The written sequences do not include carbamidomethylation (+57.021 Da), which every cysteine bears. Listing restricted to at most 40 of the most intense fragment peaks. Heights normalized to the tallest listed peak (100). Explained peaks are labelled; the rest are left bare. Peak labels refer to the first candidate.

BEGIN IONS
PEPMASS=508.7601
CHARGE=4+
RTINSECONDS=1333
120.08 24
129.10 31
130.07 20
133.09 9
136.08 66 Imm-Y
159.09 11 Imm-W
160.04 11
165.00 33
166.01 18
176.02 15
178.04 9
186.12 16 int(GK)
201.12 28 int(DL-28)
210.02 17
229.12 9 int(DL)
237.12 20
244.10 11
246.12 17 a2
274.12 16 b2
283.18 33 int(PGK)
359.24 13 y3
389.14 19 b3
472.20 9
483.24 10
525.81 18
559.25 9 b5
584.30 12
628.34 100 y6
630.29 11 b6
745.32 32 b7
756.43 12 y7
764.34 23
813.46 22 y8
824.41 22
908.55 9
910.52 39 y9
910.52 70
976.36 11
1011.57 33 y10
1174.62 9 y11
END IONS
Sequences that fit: {"SWDLGADIYTPGKPGDALR": "99%"}
Share of listed intensity explained: 55%
Neutral mass: 2031.011 Da
Residues whose order the peaks leave open: S1-W2, L4-G5, P14-D16, A17-R19

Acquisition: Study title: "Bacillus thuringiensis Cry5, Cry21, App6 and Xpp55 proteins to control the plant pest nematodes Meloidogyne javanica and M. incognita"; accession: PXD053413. The specimen is from Bacillus thuringiensis. The peptides result from digestion with trypsin. The instrument in this experiment was TripleTOF 6600.